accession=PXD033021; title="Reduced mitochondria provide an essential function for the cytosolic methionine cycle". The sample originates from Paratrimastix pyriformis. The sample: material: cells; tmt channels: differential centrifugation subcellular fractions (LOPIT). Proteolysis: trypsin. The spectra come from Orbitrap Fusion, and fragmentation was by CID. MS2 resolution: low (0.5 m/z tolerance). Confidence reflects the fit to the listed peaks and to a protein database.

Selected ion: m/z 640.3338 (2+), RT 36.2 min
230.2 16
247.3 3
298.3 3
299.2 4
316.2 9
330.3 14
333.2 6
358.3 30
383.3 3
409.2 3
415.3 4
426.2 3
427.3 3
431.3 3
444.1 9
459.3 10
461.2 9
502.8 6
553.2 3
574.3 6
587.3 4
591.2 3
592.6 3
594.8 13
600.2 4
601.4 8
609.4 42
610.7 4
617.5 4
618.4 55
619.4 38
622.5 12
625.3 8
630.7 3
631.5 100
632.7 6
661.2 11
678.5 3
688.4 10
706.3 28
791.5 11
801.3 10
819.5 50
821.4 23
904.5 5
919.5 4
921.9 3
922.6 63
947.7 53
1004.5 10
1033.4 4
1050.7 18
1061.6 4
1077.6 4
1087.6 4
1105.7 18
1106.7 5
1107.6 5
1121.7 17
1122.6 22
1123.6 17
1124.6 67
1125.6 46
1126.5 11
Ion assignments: 333.2 y3, 461.2 y4, 574.3 y5, 821.4 y7, 922.6 y8, 358.3 b1, 459.3 b2, 706.3 b4, 819.5 b5, 947.7 b6, 1004.5 b7, 1105.7 b8, 316.2 y3-NH3, 904.5 y8-H2O, 601.4 b3-H2O, 688.4 b4-H2O, 1087.6 b8-H2O, 330.3 a1, 431.3 a2, 791.5 a5, 1077.6 a8, 631.5 p-H2O++, 1106.7 b8 13C
ID: [TMT6plex]-QTC[Carbamidomethyl]SIQGTR
Match probability: 99%
Monoisotopic mass: 1278.6553 Da; Protein match: FYR N-terminal domain-containing protein (PAPYR_10610, A0ABQ8U5L4); Taxon: Paratrimastix pyriformis; Precursor neutral mass: 1278.653 Da; Order not shown by the fragments: C3-S4